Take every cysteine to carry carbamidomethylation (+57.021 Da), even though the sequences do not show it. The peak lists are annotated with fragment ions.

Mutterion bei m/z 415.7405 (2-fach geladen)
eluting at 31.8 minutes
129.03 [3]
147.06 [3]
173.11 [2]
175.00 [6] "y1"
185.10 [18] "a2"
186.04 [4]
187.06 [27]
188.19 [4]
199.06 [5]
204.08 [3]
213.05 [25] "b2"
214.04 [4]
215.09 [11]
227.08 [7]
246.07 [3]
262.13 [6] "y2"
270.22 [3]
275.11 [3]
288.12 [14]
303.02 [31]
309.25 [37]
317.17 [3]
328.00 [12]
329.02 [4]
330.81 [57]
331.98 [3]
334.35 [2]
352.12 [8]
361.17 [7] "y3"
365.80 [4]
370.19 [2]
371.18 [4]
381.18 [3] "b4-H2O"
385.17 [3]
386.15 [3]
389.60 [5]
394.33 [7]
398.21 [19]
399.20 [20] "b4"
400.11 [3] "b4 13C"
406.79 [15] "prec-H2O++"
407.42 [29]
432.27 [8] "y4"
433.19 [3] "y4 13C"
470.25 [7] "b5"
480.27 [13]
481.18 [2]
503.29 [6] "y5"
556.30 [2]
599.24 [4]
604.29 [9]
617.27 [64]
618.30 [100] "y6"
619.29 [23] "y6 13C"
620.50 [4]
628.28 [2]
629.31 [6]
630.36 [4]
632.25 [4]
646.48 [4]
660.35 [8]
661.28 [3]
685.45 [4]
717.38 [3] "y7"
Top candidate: LVDAAVSR
Estimated confidence: very high, 99%
Mods: none
Elemental formula: C35H63N11O12
Calculated monoisotopic mass: 829.4658 Da
Mass error: +0.8 ppm
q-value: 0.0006
Protein match: Small ribosomal subunit protein uS3 (rpsC, A0A7V9Z9Y4)
Residues: 46-53
Species: Thermaerobacillus caldiproteolyticus
Order not fixed by the main ion series: none

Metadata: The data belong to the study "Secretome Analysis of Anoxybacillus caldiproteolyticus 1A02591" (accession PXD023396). The origin of the sample is Thermaerobacillus caldiproteolyticus. Sample details: strain: 1A02591; material: culture supernatant (secretome); medium: casein medium (0.3% casein, 0.2% yeast extract, artificial seawater, pH 7.5); time: 12 h growth at 55°C; extract: TCA/acetone precipitated proteins, trypsin digest; genome: JAEILW000000000. The sample was digested using trypsin. These are CID spectra acquired on LTQ Orbitrap Elite. Fragment tolerance: 0.5 m/z.